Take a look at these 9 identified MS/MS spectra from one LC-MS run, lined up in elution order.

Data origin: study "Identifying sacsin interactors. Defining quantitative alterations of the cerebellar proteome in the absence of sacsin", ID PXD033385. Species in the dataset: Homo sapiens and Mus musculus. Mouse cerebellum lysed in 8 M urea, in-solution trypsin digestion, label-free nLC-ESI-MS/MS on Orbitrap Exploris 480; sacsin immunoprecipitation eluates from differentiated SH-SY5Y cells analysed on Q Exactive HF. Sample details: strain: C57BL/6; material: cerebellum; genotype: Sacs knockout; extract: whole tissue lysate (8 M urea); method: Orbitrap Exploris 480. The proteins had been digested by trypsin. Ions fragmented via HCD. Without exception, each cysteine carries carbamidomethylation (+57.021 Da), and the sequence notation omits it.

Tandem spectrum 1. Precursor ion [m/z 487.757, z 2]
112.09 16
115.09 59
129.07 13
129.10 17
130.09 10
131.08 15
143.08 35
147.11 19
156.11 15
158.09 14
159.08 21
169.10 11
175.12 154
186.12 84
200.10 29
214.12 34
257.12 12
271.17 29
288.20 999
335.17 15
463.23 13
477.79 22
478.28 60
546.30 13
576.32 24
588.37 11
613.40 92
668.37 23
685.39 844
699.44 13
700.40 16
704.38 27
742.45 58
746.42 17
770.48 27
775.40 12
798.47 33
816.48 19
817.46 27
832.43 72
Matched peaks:
m/z 147.11: y1 +K
m/z 335.17: y3 +GM
m/z 463.23: y4 +Q
m/z 576.32: y5 +I
m/z 704.38: y6 +Q
m/z 775.40: y7 +A
m/z 832.43: y8 +G
m/z 143.08: b2 +AA
m/z 200.10: b3 +G
m/z 129.10: y1-H2O
m/z 130.09: y1-NH3
m/z 115.09: a2
Candidate peptides:
  AAGAQIQGMK (90%)
Matched intensity: 11% | Bond coverage: 7 of 9 | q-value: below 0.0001 | Neutral mass: 973.499 Da

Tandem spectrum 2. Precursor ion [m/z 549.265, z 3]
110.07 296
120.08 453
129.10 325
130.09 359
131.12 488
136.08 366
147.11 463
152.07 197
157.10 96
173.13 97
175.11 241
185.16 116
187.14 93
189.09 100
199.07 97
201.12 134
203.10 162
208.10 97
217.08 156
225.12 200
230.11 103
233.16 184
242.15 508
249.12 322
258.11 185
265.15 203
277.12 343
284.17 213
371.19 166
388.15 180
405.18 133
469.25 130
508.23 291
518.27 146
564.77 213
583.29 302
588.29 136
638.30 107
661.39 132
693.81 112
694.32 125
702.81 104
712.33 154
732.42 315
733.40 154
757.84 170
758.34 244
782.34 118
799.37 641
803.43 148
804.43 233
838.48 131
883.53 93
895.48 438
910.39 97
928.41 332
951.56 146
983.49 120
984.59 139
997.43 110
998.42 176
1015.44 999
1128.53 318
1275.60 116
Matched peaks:
m/z 147.11: y1 +K
m/z 284.17: y2 +H
m/z 469.25: y4 +GQ
m/z 583.29: y5 +N
m/z 712.33: y6 +E
m/z 799.37: y7 +S
m/z 928.41: y8 +E
m/z 1015.44: y9 +S
m/z 508.23: y9²⁺
m/z 1128.53: y10 +L
m/z 564.77: y10²⁺
m/z 1275.60: y11 +F
m/z 638.30: y11²⁺
m/z 242.15: b2 +IQ
m/z 371.19: b3 +E
m/z 129.10: y1-H2O
m/z 130.09: y1-NH3
m/z 782.34: y7-NH3
m/z 910.39: y8-H2O
m/z 997.43: y9-H2O
m/z 998.42: y9-NH3
m/z 693.81: y12-H2O²⁺
m/z 757.84: y13-H2O²⁺
m/z 758.34: y13-NH3²⁺
m/z 225.12: b2-NH3
m/z 173.13: int. LS-CO
m/z 189.09: int. SE-CO
m/z 199.07: int. SE-H2O
m/z 201.12: int. LS
m/z 217.08: int. SE
m/z 230.11: int. QE-CO
m/z 249.12: int. EF-CO
m/z 258.11: int. QE
m/z 277.12: int. EF
m/z 405.18: int. QEF
m/z 110.07: immonium H
m/z 120.08: immonium F
m/z 694.32: y12-H2O²⁺ M+1
Candidate peptides:
  IQEFLSESENGQHK (99%)
Matched intensity: 66% | Bond coverage: 11 of 13 | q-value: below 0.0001 | Neutral mass: 1644.773 Da

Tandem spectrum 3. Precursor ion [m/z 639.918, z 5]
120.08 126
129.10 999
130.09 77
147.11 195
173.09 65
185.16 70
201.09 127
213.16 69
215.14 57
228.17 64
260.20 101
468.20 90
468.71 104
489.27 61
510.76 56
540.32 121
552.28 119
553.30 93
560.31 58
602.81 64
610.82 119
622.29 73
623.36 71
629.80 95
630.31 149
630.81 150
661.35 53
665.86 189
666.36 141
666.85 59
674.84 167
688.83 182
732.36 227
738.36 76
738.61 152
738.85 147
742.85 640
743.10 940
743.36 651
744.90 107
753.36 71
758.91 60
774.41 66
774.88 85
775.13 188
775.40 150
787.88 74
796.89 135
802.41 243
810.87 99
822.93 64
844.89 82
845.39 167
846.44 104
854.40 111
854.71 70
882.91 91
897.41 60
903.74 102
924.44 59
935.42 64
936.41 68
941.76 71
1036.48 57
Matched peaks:
m/z 147.11: y1 +K
m/z 260.20: y2 +L
m/z 489.27: y8²⁺
m/z 553.30: y9²⁺ +Q
m/z 610.82: y10²⁺ +D
m/z 674.84: y11²⁺ +Q
m/z 732.36: y12²⁺ +D
m/z 796.89: y13²⁺ +E
m/z 854.40: y14²⁺ +D
m/z 882.91: y15²⁺ +G
m/z 228.17: b2 +VK
m/z 665.86: b12²⁺
m/z 744.90: b14²⁺ +TG
m/z 802.41: b15²⁺ +D
m/z 924.44: b17²⁺ +ED
m/z 897.41: b24³⁺
m/z 129.10: y1-H2O
m/z 130.09: y1-NH3
m/z 787.88: y13-H2O²⁺
m/z 845.39: y14-H2O²⁺
m/z 120.08: immonium F
Candidate peptides:
  VKPPRPRAPESDTGDEDQDQERDAVFLK (90%)
Matched intensity: 37% | Bond coverage: 13 of 27 | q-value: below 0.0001 | Source protein: Erythrocyte membrane protein band 4.1 like 1 (Epb41l1, E9PV14) | Species: Mus musculus | Neutral mass: 3194.554 Da

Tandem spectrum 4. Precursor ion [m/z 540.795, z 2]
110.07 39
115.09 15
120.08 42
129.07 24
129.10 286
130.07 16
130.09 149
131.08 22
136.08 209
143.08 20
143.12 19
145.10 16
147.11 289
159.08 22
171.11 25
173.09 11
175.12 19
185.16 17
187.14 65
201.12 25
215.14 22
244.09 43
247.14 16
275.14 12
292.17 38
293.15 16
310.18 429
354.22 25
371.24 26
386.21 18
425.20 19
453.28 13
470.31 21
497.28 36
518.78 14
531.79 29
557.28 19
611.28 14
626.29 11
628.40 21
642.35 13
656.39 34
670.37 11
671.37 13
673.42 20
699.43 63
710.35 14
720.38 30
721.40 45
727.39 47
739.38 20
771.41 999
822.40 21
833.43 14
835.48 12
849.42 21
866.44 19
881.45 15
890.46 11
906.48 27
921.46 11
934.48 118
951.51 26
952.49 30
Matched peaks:
m/z 147.11: y1 +K
m/z 310.18: y2 +Y
m/z 425.20: y3 +D
m/z 611.28: y4 +W
m/z 710.35: y5 +V
m/z 215.14: b2 +TL
m/z 371.24: b3 +R
m/z 470.31: b4 +V
m/z 656.39: b5 +W
m/z 771.41: b6 +D
m/z 386.21: b6²⁺
m/z 934.48: b7 +Y
m/z 129.10: y1-H2O
m/z 130.09: y1-NH3
m/z 292.17: y2-H2O
m/z 293.15: y2-NH3
m/z 849.42: y6-NH3
m/z 354.22: b3-NH3
m/z 453.28: b4-NH3
m/z 187.14: a2
m/z 628.40: a5
m/z 906.48: a7
m/z 531.79: prec-H2O²⁺
m/z 136.08: immonium Y
Candidate peptides:
  TLRVWDYK (99%)
Matched intensity: 76% | Bond coverage: 6 of 7 | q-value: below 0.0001 | Neutral mass: 1079.575 Da

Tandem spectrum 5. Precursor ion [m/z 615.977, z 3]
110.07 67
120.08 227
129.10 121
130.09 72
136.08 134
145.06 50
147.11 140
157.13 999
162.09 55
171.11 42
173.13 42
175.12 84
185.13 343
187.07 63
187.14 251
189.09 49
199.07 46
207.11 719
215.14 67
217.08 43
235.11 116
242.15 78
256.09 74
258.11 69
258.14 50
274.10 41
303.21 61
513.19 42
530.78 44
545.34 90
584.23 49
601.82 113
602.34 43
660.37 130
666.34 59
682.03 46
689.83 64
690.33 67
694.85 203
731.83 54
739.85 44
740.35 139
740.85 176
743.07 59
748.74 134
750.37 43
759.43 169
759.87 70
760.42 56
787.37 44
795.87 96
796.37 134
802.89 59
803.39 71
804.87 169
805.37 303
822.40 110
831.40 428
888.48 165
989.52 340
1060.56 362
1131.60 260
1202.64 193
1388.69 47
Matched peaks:
m/z 147.11: y1 +K
m/z 303.21: y2 +R
m/z 545.34: y4 +LE
m/z 660.37: y5 +D
m/z 759.43: y6 +V
m/z 888.48: y7 +E
m/z 989.52: y8 +T
m/z 1060.56: y9 +A
m/z 530.78: y9²⁺
m/z 1131.60: y10 +A
m/z 1202.64: y11 +A
m/z 601.82: y11²⁺
m/z 1388.69: y13 +GE
m/z 694.85: y13²⁺
m/z 802.89: y15²⁺ +SE
m/z 831.40: y16²⁺ +G
m/z 185.13: b2 +AL
m/z 242.15: b3 +G
m/z 129.10: y1-H2O
m/z 130.09: y1-NH3
m/z 750.37: y14-H2O²⁺
m/z 822.40: y16-H2O²⁺
m/z 157.13: a2
m/z 145.06: int. GS
m/z 171.11: int. LG
m/z 187.07: int. EG
m/z 189.09: int. SE-CO
m/z 199.07: int. SE-H2O
m/z 217.08: int. SE
m/z 256.09: int. GSE-H2O
m/z 258.11: int. GEA
m/z 258.14: int. LGS
m/z 274.10: int. GSE
m/z 803.39: y15²⁺ M+1
Candidate peptides:
  ALGSEGEAAATEVDLERK (99%)
Matched intensity: 59% | Bond coverage: 13 of 17 | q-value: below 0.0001 | Source protein: STE20-like serine/threonine-protein kinase (Slk, O54988) | Species: Mus musculus | Neutral mass: 1844.909 Da

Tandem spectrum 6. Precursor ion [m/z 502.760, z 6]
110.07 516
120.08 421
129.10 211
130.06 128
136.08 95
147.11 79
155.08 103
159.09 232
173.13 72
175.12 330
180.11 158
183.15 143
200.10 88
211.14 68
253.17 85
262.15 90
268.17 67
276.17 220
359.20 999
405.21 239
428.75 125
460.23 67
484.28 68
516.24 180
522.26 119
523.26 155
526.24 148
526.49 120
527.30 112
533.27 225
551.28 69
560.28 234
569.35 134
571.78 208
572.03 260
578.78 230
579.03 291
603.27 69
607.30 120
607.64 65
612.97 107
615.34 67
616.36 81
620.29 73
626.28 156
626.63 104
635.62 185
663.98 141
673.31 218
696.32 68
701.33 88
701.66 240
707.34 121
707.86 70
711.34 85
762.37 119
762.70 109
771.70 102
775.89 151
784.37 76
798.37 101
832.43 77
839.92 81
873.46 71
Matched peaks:
m/z 175.12: y1 +R
m/z 262.15: y2 +S
m/z 359.20: y3 +P
m/z 180.11: y3²⁺
m/z 569.35: y5 +PL
m/z 200.10: b2 +QA
m/z 832.43: b8
m/z 460.23: b9²⁺ +S
m/z 276.17: y5-H2O²⁺
m/z 268.17: int. GPL
m/z 110.07: immonium H
m/z 120.08: immonium F
m/z 136.08: immonium Y
Candidate peptides:
  QAILGDHPSSFRHDGYGSHGPLLPLPSR (90%)
Matched intensity: 33% | Bond coverage: 7 of 27 | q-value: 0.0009 | Source protein: Heterogeneous nuclear ribonucleoprotein L-like (Hnrnpll, Q921F4) | Species: Mus musculus | Neutral mass: 3010.516 Da

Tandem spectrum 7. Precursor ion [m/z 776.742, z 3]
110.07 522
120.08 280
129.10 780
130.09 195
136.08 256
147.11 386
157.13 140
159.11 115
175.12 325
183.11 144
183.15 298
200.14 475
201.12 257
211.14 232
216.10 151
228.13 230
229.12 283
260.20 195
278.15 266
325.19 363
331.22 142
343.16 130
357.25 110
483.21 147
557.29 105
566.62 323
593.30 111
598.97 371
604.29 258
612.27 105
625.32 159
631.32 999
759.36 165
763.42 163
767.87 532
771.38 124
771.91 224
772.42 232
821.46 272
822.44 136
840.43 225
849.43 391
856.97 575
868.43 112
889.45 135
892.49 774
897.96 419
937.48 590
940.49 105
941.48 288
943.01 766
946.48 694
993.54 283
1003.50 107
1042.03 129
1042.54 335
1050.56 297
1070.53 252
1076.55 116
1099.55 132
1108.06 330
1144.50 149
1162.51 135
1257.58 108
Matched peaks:
m/z 147.11: y1 +K
m/z 260.20: y2 +I
m/z 771.91: y13²⁺
m/z 821.46: y14²⁺ +V
m/z 856.97: y15²⁺ +A
m/z 892.49: y16²⁺ +A
m/z 943.01: y17²⁺ +T
m/z 993.54: y18²⁺ +T
m/z 1050.56: y19²⁺ +N
m/z 1108.06: y20²⁺ +D
m/z 229.12: b2 +LD
m/z 343.16: b3 +N
m/z 129.10: y1-H2O
m/z 130.09: y1-NH3
m/z 1099.55: y20-NH3²⁺
m/z 201.12: a2
m/z 772.42: y13²⁺ M+1
Candidate peptides:
  LDNTTAAVQELGRENQSLQIK (99%)
Matched intensity: 34% | Bond coverage: 10 of 20 | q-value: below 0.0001 | Neutral mass: 2327.204 Da

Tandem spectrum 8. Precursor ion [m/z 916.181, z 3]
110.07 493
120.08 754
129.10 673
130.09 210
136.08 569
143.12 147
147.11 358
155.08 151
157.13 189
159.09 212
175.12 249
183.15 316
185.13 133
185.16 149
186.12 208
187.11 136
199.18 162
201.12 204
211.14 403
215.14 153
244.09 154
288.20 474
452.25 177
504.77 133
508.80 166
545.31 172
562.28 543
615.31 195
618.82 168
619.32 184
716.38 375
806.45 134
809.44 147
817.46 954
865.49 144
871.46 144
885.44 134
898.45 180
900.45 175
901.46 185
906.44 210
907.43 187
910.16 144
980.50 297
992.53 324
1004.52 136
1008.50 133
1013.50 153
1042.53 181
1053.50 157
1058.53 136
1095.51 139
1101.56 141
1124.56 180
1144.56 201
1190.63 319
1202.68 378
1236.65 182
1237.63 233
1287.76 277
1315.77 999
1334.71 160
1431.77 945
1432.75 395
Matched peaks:
m/z 175.12: y1 +R
m/z 288.20: y2 +I
m/z 817.46: y7
m/z 980.50: y8 +Y
m/z 1334.71: y12
m/z 1431.77: y13 +P
m/z 716.38: y13²⁺
m/z 187.11: b2 +VS
m/z 452.25: b5 +PAP
m/z 992.53: b10
m/z 545.31: b11²⁺ +P
m/z 1202.68: b12 +I
m/z 1315.77: b13 +L
m/z 910.16: prec-H2O³⁺
m/z 155.08: int. GP
m/z 183.15: int. LP-CO
m/z 201.12: int. SL
m/z 211.14: int. LP
m/z 120.08: immonium F
m/z 136.08: immonium Y
Candidate peptides:
  VSPAPRPSSLPILPSGPLYPGLFDIR (90%)
Matched intensity: 47% | Bond coverage: 11 of 25 | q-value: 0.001 | Neutral mass: 2745.521 Da

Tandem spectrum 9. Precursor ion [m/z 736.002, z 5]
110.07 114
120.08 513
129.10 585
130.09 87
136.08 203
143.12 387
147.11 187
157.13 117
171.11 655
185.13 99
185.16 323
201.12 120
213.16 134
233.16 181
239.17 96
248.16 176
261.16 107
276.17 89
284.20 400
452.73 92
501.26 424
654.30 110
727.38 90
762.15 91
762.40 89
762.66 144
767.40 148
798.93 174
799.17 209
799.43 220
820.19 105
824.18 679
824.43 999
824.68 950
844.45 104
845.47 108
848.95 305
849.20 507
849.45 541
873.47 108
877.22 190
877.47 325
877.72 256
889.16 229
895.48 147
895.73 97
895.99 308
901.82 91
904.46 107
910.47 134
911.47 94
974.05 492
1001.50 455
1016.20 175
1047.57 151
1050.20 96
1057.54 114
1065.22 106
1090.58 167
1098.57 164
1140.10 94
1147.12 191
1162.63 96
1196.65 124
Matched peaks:
m/z 147.11: y1 +K
m/z 248.16: y2 +T
m/z 654.30: y5 +YNE
m/z 767.40: y6 +L
m/z 904.46: y7 +H
m/z 452.73: y7²⁺
m/z 1001.50: y8 +P
m/z 501.26: y8²⁺
m/z 1098.57: y29³⁺
m/z 171.11: b2 +VA
m/z 284.20: b3 +L
m/z 129.10: y1-H2O
m/z 130.09: y1-NH3
m/z 1196.65: y10-NH3
m/z 143.12: a2
m/z 110.07: immonium H
m/z 120.08: immonium F
m/z 136.08: immonium Y
Candidate peptides:
  VALVTFNSAAHNKPSLIRDLLDSVLPHLYNETK (90%)
Matched intensity: 33% | Bond coverage: 9 of 32 | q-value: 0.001 | Source protein: Cullin-associated NEDD8-dissociated protein 1 (Cand1, Q6ZQ38) | Species: Mus musculus | Neutral mass: 3674.974 Da